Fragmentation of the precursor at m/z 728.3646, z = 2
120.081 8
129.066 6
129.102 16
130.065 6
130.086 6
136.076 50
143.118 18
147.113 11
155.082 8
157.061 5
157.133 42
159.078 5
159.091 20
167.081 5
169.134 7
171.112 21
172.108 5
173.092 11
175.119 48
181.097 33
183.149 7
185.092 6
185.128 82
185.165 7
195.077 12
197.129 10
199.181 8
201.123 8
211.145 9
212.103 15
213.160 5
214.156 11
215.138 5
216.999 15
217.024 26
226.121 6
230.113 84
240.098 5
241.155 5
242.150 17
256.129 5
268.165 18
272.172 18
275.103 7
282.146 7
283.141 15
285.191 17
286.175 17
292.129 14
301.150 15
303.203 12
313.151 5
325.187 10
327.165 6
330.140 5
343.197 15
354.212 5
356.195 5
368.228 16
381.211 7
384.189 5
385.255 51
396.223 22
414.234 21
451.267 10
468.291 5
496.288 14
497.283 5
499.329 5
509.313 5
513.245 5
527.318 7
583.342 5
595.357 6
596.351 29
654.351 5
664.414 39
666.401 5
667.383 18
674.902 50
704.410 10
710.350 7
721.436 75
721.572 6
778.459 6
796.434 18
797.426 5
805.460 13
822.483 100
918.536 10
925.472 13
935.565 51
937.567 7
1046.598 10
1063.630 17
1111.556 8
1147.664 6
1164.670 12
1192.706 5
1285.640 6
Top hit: AVSSWEEAPQVPR, 0.90
Monoisotopic mass: 1454.7154 Da
Precursor error: -0.5 ppm
Matched intensity: 14%
Bond coverage: 8 of 12
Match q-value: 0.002
Neutral mass: 1454.715 Da
Residues the ladder does not order: A1-V2, P9-V11
Peaks accounted for: 143.118 (a2); 159.091 (imm. W); 171.112 (b2); 175.119 (y1); 272.172 (y2); 327.165 (b4-H2O); 354.212 (y3-NH3); 513.245 (b5-H2O); 596.351 (y5); 667.383 (y6); 796.434 (y7); 925.472 (y8); 1111.556 (y9)

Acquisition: The sample originates from Mus musculus. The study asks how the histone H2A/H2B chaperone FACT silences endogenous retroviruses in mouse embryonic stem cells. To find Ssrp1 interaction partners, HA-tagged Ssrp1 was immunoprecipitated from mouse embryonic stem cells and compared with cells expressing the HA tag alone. Anti-HA magnetic bead immunoprecipitation from cell lysates, SDS elution, SDS-PAGE, digestion and labelling; EASY-nLC 1200 coupled to Q Exactive HF-X; searched with Proteome Discoverer 2.2. Sample conditions: strain: E14 embryonic stem cells; material: cells; treatment: control: 3HA tag only (empty pCAG-3HA); extract: anti-HA immunoprecipitation. The sample was digested using trypsin. The fragmentation method was HCD.